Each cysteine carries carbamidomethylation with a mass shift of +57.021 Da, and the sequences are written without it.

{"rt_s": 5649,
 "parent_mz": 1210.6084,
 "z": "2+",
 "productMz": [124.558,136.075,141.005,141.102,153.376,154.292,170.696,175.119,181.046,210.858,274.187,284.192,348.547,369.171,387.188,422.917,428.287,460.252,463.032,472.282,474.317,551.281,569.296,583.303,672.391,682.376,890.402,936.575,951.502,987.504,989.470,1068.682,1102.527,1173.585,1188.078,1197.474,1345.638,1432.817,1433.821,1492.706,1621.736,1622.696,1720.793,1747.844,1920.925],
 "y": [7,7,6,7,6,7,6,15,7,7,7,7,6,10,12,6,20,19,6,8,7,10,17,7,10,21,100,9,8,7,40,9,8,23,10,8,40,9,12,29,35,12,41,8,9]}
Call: LGSEITVVEFGDAIVPSMDGEVR (0.99)
Modifications: none
Precursor error: +3.4 ppm
Cleavages seen: 12 of 22
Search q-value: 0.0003
Source protein: Dihydrolipoyl dehydrogenase (AXG93_2015s1160, A0A176W2X0)
Location: 248-270
Protein's organism: Marchantia polymorpha
Precursor neutral mass: 2419.202 Da
Ion assignments:
y(1)+: 175.119
y(2)+: 274.187
y(4)+: 460.252
y(8)+: 890.402
y(9)+: 989.470
y(11)+: 1173.585
y(13)+: 1345.638
y(14)+: 1492.706
y(15)+: 1621.736
y(16)+: 1720.793
y(18)+: 1920.925
b(4)+: 387.188
b(4)-H2O+: 369.171
b(6)-H2O+: 583.303
b(7)-H2O+: 682.376

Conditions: The specimen is from Marchantia polymorpha. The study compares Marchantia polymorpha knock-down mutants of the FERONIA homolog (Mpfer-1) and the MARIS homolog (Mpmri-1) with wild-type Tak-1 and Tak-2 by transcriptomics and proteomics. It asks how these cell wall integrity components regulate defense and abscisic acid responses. Conditions of this sample: run type: fraction series; material: thallus with rhizoids; pooled conditions: Tak-1, Tak-2, Mpfer-1, Mpmri-1; extract: strong cation exchange fractionation; fraction: SCX fraction 6. Digestion was done with trypsin. Instrument = Q Exactive Plus; fragmentation = HCD.